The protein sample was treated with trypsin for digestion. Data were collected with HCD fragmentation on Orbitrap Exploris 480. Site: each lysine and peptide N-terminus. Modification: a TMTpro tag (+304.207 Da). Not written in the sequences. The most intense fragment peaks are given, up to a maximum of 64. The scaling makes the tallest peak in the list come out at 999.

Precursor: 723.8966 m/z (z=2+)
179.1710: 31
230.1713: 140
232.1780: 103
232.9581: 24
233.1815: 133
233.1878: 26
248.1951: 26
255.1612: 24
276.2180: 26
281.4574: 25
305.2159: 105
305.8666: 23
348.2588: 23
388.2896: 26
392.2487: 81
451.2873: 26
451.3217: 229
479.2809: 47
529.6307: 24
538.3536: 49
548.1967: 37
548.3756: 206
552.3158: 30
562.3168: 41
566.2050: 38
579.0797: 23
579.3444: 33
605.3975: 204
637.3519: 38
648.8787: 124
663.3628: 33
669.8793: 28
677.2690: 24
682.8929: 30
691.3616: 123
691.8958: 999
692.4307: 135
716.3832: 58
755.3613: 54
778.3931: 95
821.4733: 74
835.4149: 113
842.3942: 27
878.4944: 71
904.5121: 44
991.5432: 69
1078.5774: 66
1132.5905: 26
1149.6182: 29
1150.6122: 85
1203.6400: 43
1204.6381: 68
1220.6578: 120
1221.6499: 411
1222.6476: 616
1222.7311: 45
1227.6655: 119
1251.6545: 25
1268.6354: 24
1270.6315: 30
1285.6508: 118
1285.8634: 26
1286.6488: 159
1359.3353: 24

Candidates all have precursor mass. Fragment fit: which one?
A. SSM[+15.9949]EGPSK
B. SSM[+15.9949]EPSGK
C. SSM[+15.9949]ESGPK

SSM[+15.9949]ESGPK, labeled C.

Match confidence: 0.99
Annotation: precursor-CH4SO²⁺ (691.8958), y1 (451.3217), y2 (548.3756), y3 (605.3975), y4 (692.4307), b4-CH4SO (691.3616), b6-CH4SO (835.4149), whole tag (305.2159), b5-CH4SO (778.3931), b1 (392.2487), y5 (821.4733), y7-CH4SO (991.5432), b4 (755.3613), b2 (479.2809), y6-CH4SO (904.5121), b3-CH4SO (562.3168), b5 (842.3942), a2 (451.2873)